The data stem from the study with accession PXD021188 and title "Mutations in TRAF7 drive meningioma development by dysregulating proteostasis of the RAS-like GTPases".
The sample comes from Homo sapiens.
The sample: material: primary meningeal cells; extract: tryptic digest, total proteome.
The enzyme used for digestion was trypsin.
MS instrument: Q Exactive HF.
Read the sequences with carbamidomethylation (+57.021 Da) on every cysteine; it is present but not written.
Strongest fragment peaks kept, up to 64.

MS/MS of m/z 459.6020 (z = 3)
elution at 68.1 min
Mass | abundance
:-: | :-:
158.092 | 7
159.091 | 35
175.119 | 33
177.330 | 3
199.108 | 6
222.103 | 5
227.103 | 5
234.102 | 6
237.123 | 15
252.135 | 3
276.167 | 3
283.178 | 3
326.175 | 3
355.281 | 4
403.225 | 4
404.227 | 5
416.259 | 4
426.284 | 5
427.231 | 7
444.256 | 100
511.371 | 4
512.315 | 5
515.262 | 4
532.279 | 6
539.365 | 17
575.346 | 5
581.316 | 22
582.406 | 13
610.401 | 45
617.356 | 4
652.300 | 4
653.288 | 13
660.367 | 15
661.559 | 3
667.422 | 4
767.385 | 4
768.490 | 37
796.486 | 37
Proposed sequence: RVGIIAWHPTAR
Match probability: 0.99
Modifications: none; Chemical formula: C63H101N21O14; Theoretical neutral mass: 1375.7837 Da; Matched intensity: 75%; Cleavages seen: 6 of 11; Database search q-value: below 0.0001; Protein: Coronin-1B (CORO1B, Q9BR76); Location: 134-145; Taxon: Homo sapiens; Precursor neutral mass: 1375.784 Da; Residues the ladder does not order: R1-I4, P9-A11
Fragment matches: 158.09 = y1-NH3 | 159.09 = imm W | 175.12 = y1 | 199.11 = int PT | 426.28 = b4 | 427.23 = y4-NH3 | 444.26 = y4 | 511.37 = a5 | 539.37 = b5 | 581.32 = y5 | 582.41 = a6 | 610.40 = b6 | 767.39 = y6 | 768.49 = a7 | 796.49 = b7